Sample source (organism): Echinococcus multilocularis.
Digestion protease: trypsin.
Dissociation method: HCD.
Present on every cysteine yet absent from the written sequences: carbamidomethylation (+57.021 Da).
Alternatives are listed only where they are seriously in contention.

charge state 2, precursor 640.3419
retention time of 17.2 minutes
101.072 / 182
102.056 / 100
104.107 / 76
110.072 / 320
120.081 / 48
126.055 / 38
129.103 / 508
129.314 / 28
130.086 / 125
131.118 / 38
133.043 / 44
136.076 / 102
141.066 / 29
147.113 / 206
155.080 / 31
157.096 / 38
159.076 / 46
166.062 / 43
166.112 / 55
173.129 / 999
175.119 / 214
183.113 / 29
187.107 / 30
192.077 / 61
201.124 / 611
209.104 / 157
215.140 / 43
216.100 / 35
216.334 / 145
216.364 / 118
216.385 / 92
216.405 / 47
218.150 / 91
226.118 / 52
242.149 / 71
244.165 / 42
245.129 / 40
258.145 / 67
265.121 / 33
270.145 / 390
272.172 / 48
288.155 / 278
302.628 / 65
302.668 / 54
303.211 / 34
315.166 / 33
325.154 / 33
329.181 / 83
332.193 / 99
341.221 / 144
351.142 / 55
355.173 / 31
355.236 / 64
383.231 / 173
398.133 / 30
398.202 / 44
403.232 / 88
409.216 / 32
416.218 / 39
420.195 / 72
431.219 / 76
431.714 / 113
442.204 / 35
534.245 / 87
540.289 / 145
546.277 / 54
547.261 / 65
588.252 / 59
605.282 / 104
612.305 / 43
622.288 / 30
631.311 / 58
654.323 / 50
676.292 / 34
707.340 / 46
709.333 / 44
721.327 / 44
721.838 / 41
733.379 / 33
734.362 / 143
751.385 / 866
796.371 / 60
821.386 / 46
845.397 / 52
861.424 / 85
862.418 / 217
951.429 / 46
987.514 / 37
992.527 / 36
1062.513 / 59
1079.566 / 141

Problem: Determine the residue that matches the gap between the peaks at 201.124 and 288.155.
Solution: Measured gap 87.031 versus residue mass 87.032: a match to serine (S).

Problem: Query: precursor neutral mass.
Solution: 1278.669 Da, where the mass equals 2 times (m/z − 1.00728).

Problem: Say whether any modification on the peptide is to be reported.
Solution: No, there is none to report.

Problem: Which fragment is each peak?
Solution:
147.113	y_1
218.150	y_2
332.193	y_3
403.232	y_4
540.289	y_5
751.385	y_7
992.527	y_9
1079.566	y_10
201.124	b_2
288.155	b_3
129.103	y_1-H2O
130.086	y_1-NH3
315.166	y_3-NH3
734.362	y_7-NH3
862.418	y_8-NH3
431.714	y_8-NH3^2+
183.113	b_2-H2O
270.145	b_3-H2O
383.231	b_4-H2O
173.129	a_2
209.104	int(HA)
226.118	int(QP)
242.149	int(LQ)
329.181	int(SLQ)
534.245	int(PNHAN)
605.282	int(PNHANA)
101.072	imm Q
110.072	imm H

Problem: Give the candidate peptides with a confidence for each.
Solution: SLSLQPNHANAK, confident

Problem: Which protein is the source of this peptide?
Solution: Tetratricopeptide repeat protein 14 (EmuJ_000497000, A0A068XZ07), residues 363 to 374.